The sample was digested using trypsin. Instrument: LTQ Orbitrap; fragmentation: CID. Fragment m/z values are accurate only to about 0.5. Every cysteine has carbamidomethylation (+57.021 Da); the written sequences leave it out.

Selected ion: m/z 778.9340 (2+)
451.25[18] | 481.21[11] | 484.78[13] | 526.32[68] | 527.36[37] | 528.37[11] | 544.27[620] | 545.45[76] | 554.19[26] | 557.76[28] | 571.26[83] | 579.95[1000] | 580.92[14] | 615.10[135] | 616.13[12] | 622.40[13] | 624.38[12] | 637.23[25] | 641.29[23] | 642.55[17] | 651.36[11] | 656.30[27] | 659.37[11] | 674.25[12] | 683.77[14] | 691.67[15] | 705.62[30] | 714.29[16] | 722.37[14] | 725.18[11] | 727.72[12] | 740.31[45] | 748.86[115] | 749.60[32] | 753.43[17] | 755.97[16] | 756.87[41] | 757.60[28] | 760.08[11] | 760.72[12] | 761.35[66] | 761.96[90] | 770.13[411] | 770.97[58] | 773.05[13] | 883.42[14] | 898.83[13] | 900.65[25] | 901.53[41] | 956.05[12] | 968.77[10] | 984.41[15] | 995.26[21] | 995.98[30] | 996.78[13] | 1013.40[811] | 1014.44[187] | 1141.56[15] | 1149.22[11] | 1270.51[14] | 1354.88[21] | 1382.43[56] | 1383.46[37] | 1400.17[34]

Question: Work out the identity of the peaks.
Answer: 544.27: y4; 901.53: y7; 579.95: y9 2+; 637.23: y10 2+; 656.30: b6; 1013.40: b9; 526.32: y4-H2O; 641.29: y5-H2O; 995.26: b9-H2O; 571.26: b10 2+ or y9-H2O 2+; 770.13: precursor-H2O 2+; 545.45: y4 isotope; 1014.44: b9 isotope

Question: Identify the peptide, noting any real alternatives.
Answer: LGIDTRKNDQQIR (firm, 99%)

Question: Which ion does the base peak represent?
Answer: The signal at m/z 579.95 is annotated y9 2+: the last 9 residues (TRKNDQQIR), charge 2+.

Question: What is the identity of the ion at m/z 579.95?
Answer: The ion y9 2+ gives the peak at m/z 579.95; it corresponds to the last 9 residues (TRKNDQQIR), charge 2+.

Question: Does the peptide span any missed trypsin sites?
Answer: 2, C-terminal to R6 and K7.

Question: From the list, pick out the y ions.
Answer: y4, y7, y9 and y10.